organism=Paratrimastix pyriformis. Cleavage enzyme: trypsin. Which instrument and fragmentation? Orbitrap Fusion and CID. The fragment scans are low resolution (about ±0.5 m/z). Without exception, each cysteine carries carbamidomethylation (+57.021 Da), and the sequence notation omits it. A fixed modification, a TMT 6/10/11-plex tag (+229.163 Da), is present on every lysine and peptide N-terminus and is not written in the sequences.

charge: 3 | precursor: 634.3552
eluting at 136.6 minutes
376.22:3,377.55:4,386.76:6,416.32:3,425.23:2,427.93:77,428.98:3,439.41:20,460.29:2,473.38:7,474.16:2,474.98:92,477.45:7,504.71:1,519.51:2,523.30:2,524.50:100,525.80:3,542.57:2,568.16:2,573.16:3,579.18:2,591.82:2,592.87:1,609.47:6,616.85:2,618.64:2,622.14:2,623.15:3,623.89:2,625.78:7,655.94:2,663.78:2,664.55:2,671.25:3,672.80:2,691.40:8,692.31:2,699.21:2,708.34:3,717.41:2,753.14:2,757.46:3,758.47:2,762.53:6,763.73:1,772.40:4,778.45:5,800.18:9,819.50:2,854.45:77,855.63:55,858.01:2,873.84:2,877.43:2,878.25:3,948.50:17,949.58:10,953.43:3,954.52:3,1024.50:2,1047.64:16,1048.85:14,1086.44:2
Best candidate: GQYLWAVPPSLGIDR, 0.99
Monoisotopic mass: 1900.0410 Da | Precursor mass error: +1.5 ppm | Share of listed intensity explained: 67% | Protein: Oxidoreductase (PAPYR_3348, A0ABQ8URJ6) | Location: 332-346 | Protein's organism: Paratrimastix pyriformis | Precursor neutral mass: 1900.044 Da
Labelled peaks: 427.93 -> y8^2+ | 439.41 -> b5^2+ | 460.29 -> y4 | 474.98 -> b6^2+ | 477.45 -> y9^2+ | 524.50 -> b7^2+ | 691.40 -> b4 | 692.31 -> b4 isotope | 757.46 -> y7 | 854.45 -> y8 | 948.50 -> b6 | 949.58 -> b6 isotope | 1047.64 -> b7